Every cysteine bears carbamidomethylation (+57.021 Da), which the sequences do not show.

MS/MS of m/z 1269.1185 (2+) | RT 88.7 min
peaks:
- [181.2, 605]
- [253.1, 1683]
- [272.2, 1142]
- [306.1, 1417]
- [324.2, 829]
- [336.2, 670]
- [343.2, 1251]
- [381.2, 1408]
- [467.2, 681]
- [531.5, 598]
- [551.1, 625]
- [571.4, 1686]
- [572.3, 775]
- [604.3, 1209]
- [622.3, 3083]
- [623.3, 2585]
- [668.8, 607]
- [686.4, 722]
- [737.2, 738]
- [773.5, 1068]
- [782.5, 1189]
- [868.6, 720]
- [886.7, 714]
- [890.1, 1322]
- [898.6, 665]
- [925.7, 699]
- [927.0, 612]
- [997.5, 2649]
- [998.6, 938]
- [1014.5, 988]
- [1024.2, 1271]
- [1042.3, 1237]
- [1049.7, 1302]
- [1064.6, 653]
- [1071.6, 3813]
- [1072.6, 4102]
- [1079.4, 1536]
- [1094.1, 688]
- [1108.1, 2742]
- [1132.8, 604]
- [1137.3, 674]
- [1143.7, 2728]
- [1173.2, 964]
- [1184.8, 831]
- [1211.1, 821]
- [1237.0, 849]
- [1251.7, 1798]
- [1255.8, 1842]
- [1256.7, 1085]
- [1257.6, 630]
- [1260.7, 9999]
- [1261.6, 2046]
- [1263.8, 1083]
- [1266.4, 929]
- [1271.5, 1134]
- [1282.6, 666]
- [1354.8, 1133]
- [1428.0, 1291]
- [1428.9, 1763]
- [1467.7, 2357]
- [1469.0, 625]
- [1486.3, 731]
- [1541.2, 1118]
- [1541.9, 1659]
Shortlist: {"HDAGPGSPYDLTAAIGQISDEVAPR": "99%"}
Chemical formula: C109H169N31O39; Precursor mass error: +1.2 ppm; Intensity explained: 37%; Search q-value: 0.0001; Neutral mass: 2536.222 Da
Assigned peaks: b2 at 253.1, y2 at 272.2, b3-H2O at 306.1, b3 at 324.2, y3 at 343.2, b4 at 381.2, y5 at 571.4, y5 isotope at 572.3, b7-H2O at 604.3, b7 at 622.3, y6 at 686.4, y7 at 773.5, y8-H2O at 868.6, y8 at 886.7, b10 at 997.5, b10 isotope at 998.6, y9 at 1014.5, y10 at 1071.6, y21++ at 1079.4, y11 at 1184.8, y12 at 1255.8, y12 isotope at 1256.7, b13 at 1282.6, y14 at 1428.0

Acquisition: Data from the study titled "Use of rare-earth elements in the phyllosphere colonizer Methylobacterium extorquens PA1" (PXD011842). The sample analysed here came from Methylorubrum extorquens PA1. Sample conditions: strain: PA1; material: bacterial cells. The protease here was trypsin. Fragmentation by HCD; spectra measured on Orbitrap Fusion. Fragments were measured at unit resolution, so match them within 0.5 m/z.